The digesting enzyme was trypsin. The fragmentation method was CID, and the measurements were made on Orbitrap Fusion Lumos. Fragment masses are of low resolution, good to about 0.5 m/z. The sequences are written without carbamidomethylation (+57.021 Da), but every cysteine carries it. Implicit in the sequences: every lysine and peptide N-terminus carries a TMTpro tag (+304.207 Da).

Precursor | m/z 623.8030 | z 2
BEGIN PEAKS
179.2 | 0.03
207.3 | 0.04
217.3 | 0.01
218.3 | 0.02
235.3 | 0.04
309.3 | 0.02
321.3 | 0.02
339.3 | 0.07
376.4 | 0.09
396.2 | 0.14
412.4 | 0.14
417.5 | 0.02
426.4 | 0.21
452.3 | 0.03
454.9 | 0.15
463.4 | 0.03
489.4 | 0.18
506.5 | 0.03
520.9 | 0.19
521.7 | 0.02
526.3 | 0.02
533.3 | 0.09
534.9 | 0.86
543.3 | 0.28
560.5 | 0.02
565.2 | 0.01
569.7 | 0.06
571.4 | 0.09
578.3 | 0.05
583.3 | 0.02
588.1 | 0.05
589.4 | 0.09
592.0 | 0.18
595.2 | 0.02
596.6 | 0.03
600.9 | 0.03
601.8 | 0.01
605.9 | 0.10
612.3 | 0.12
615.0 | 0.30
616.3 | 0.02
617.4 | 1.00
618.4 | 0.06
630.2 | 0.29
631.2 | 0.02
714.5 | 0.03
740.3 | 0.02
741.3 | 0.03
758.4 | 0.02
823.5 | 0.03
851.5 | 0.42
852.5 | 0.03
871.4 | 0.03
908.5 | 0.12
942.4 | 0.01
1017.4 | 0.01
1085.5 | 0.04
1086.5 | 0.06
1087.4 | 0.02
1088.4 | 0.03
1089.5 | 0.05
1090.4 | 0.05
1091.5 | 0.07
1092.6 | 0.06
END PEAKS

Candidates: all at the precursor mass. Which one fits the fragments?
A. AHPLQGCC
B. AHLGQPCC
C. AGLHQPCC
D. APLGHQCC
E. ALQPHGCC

ALQPHGCC, labeled E. Matched b and y ions stand at 10 for A, 7 for B, 7 for C, 7 for D and 16 for E.

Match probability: 99%
Fragment matches:
y1 +C: 179.2
y2 +C: 339.3
y3 +G: 396.2
y4 +H: 533.3
y5 +P: 630.2
y6 +Q: 758.4
y7 +L: 871.4
b1 +A: 376.4
b2 +L: 489.4
b3 +Q: 617.4
b4 +P: 714.5
b5 +H: 851.5
b5^2: 426.4
b6 +G: 908.5
b6^2: 454.9
b7^2 +C: 534.9
y5-H2O: 612.3
y6-NH3: 741.3
a3: 589.4
prec-H2O^2: 615.0
b3 M+1: 618.4
y5 M+1: 631.2
b5 M+1: 852.5